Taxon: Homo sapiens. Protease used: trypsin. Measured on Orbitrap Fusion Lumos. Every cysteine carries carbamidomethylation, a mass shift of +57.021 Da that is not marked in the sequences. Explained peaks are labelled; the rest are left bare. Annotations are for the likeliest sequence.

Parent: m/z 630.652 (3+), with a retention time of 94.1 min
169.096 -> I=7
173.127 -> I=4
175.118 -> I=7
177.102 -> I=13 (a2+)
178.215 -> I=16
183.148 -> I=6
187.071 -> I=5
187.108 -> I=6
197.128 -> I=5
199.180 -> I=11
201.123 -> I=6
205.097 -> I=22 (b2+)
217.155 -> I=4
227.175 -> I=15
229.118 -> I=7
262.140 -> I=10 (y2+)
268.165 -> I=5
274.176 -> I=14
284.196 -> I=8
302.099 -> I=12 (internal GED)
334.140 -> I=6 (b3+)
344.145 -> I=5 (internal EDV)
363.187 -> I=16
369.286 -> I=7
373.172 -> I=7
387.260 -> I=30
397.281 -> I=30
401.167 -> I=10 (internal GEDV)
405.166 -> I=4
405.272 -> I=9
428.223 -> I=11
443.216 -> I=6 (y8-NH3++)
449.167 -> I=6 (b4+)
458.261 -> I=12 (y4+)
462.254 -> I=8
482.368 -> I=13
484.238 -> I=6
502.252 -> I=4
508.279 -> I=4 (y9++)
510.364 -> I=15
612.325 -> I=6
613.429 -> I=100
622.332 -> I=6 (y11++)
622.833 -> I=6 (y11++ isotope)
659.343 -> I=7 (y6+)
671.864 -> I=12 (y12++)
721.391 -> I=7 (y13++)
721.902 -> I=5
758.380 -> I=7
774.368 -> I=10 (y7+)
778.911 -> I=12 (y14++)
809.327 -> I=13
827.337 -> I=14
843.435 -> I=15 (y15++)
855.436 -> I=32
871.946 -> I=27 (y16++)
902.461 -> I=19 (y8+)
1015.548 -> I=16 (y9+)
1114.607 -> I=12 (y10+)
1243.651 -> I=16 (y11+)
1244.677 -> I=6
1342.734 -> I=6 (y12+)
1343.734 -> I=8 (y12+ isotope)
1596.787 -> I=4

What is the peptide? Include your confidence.
FGEDVVEVIKDSNPVDK
Confidence: 99%

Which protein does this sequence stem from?
Dedicator of cytokinesis protein 7 (DOCK7, Q96N67), residues 1885 to 1901.